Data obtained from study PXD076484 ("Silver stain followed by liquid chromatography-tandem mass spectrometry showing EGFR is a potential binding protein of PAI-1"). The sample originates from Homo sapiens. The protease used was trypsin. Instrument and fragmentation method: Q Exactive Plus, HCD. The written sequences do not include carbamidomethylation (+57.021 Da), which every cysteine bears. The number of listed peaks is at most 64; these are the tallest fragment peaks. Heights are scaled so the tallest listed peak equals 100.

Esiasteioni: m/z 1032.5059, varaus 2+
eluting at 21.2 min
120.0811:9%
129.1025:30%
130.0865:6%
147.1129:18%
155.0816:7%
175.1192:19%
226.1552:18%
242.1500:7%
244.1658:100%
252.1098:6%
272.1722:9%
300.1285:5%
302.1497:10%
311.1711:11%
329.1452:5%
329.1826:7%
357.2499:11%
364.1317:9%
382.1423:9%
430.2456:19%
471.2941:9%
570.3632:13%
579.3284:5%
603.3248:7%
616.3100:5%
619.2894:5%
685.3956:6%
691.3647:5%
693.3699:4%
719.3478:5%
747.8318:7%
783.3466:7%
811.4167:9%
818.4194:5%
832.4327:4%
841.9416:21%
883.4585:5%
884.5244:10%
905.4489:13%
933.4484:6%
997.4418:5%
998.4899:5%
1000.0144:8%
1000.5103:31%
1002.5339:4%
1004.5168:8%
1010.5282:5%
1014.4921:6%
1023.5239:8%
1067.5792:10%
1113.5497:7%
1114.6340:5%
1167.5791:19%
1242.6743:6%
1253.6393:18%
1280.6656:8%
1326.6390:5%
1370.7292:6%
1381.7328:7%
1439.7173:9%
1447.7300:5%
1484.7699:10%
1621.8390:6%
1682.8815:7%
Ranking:
1. FSM[+15.9949]PGFKGEGPEVDVNLPK - 99%
Mods: oxidation on M3 | Elemental formula: C93H142N22O29S | Theoretical neutral mass: 2063.0034 Da | Precursor error: -3.0 ppm | Intensity explained: 60% | Cleavages seen: 10 of 18 | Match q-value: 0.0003 | Protein match: Neuroblast differentiation-associated protein AHNAK (AHNAK, Q09666) | Species: Homo sapiens
Fragment annotation:
120.0811,F immonium
129.1025,y1-H2O
130.0865,y1-NH3
147.1129,y1
155.0816,internal PG
226.1552,y2-H2O
244.1658,y2
302.1497,internal PGF
329.1452,internal DVN
357.2499,y3
364.1317,b3-H2O
382.1423,b3
430.2456,internal PGFK
471.2941,y4
570.3632,y5
616.3100,internal PGFKGE
619.2894,b6-CH4SO
685.3956,y6
691.3647,y13++
747.8318,b14++
841.9416,y16++
933.4484,b9-CH4SO
997.4418,b9
1000.5103,precursor-CH4SO++
1067.5792,y10
1253.6393,y12
1381.7328,y13
1682.8815,y16